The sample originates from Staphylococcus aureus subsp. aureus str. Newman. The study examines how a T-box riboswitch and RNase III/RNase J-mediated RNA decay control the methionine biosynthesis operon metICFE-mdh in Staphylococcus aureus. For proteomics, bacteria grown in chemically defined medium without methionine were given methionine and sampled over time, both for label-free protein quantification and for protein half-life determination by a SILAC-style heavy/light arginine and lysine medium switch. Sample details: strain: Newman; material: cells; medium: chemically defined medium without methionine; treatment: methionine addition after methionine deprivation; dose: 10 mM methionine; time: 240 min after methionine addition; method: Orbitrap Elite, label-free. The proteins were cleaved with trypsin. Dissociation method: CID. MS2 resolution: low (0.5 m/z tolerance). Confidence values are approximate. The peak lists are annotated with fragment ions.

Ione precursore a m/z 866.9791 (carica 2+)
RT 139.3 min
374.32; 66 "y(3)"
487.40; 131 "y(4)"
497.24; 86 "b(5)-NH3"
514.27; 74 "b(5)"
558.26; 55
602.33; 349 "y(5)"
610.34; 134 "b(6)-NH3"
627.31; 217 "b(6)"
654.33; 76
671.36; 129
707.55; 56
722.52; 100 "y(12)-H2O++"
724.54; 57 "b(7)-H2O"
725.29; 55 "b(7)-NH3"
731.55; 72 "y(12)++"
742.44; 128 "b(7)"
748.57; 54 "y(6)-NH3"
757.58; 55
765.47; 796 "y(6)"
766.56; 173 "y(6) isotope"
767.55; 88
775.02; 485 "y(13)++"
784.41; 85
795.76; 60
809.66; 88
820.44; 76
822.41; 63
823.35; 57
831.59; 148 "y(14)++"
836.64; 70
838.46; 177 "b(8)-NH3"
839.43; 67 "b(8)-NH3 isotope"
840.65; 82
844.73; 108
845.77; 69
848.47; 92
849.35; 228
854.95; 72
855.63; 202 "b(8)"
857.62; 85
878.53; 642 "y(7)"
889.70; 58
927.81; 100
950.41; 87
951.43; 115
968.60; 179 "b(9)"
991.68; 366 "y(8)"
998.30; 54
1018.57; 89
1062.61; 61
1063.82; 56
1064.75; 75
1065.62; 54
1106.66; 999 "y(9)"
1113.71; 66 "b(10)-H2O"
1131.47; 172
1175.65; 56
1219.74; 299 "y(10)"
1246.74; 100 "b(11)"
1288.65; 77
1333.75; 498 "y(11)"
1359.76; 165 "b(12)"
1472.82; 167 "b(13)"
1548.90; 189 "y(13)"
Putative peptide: AISQNLDILYDLINK (99%)
Mass error: +1.7 ppm; Matched intensity: 72%; Bonds covered: 13 of 14